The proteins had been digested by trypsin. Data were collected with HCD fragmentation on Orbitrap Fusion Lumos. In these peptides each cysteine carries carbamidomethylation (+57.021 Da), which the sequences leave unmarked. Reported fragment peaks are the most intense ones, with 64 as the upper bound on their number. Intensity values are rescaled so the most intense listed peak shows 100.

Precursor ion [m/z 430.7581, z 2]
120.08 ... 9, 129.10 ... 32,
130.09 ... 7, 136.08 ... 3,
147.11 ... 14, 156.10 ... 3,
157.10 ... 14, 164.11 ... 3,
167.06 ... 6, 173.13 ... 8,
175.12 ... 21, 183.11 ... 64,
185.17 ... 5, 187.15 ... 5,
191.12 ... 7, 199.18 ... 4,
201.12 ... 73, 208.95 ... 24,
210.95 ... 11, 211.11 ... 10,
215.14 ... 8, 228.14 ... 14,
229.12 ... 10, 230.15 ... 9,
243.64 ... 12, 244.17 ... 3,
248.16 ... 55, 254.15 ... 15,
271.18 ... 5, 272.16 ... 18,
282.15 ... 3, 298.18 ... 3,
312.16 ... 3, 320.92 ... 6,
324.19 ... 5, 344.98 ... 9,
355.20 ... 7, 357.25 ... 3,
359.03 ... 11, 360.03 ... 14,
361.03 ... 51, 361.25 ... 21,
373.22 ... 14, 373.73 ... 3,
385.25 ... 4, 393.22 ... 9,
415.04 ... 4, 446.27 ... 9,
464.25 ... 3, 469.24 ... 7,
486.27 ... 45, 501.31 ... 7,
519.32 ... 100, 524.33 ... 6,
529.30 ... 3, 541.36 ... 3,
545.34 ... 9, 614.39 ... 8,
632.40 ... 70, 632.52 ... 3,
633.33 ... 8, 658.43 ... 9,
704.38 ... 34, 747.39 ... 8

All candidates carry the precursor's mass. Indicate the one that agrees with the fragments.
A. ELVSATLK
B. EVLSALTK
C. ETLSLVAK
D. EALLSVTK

(B)
The b and y ion matches total 3 for A, 6 for B, 1 for C and 2 for D.

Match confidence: 99%
Marked peaks:
129.10	y1-H2O
130.09	y1-NH3
147.11	y1
187.15	int LT-CO
201.12	a2
211.11	b2-H2O
215.14	int LT
229.12	b2
230.15	y2-H2O
248.16	y2
254.15	int LSA-H2O
272.16	int LSA
324.19	b3-H2O
361.25	y3
385.25	int LSAL
501.31	y5-H2O
519.32	y5
614.39	y6-H2O
632.40	y6